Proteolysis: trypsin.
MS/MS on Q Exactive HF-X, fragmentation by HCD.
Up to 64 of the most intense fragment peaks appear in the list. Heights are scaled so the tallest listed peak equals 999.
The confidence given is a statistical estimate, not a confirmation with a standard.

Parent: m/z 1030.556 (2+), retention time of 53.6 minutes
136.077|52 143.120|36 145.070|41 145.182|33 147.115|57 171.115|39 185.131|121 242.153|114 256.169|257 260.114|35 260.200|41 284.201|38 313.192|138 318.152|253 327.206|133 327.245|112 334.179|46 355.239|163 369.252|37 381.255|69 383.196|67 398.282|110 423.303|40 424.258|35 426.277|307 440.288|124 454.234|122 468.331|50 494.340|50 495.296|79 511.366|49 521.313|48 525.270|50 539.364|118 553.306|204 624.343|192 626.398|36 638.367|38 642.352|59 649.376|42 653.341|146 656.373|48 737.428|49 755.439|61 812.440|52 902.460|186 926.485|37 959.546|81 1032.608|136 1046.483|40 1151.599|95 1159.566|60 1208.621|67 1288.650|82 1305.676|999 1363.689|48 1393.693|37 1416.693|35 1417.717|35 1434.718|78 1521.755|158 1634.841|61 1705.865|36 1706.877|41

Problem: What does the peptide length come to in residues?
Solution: The peptide is 19 residues long.

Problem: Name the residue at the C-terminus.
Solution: K (lysine).

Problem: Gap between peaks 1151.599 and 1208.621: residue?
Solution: The gap amounts to 57.022; the matching residue is glycine (G) at residue mass 57.021.

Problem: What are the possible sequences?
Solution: LAAVALSEPGPQNYQNFIK - 0.99

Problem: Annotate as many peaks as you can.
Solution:
* 136.08 = imm. Y
* 143.12 = internal AV-CO
* 147.12 = y1
* 171.12 = internal AV
* 185.13 = b2
* 242.15 = internal AAV
* 256.17 = b3
* 260.20 = y2
* 284.20 = internal VAL
* 313.19 = internal AAVA
* 327.25 = a4
* 355.24 = b4
* 398.28 = a5
* 426.28 = b5
* 511.37 = a6
* 521.31 = y4
* 539.36 = b6
* 626.40 = b7
* 649.38 = y5
* 653.34 = y11²⁺
* 737.43 = b8-H2O
* 755.44 = b8
* 812.44 = y6
* 926.49 = y7
* 1151.60 = y9
* 1208.62 = y10
* 1288.65 = y11-NH3
* 1305.68 = y11
* 1434.72 = y12
* 1521.76 = y13
* 1634.84 = y14
* 1705.87 = y15
* 1706.88 = y15 13C